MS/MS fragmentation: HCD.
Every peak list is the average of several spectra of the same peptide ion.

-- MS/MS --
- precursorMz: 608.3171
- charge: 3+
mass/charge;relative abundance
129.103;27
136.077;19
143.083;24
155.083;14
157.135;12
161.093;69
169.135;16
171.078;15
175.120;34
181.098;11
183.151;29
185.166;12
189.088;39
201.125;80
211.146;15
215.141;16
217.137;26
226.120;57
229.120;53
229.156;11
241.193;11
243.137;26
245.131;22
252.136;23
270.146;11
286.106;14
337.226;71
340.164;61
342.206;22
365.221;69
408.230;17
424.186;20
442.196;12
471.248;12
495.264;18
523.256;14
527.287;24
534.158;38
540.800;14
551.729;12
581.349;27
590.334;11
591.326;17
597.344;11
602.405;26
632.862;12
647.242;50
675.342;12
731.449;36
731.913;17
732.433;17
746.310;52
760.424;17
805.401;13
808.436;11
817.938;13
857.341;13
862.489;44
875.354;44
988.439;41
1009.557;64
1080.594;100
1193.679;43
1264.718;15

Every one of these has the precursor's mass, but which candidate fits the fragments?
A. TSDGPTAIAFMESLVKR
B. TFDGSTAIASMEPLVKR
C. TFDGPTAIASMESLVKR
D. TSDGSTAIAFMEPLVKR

A, i.e. TSDGPTAIAFMESLVKR. Totals of matched b and y ions: 15 for A, 1 for B, 4 for C and 5 for D.

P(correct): 0.99
Peak assignments: 161.093 [a2]; 171.078 [b2-H2O]; 175.120 [y1]; 189.088 [b2]; 252.136 [int PTA-H2O]; 270.146 [int PTA]; 286.106 [b3-H2O]; 540.800 [y9++]; 597.344 [y10++]; 602.405 [y5]; 632.862 [y11++]; 731.449 [y6]; 731.913 [y13++]; 760.424 [y14++]; 817.938 [y15++]; 862.489 [y7]; 1009.557 [y8]; 1080.594 [y9]; 1193.679 [y10]; 1264.718 [y11]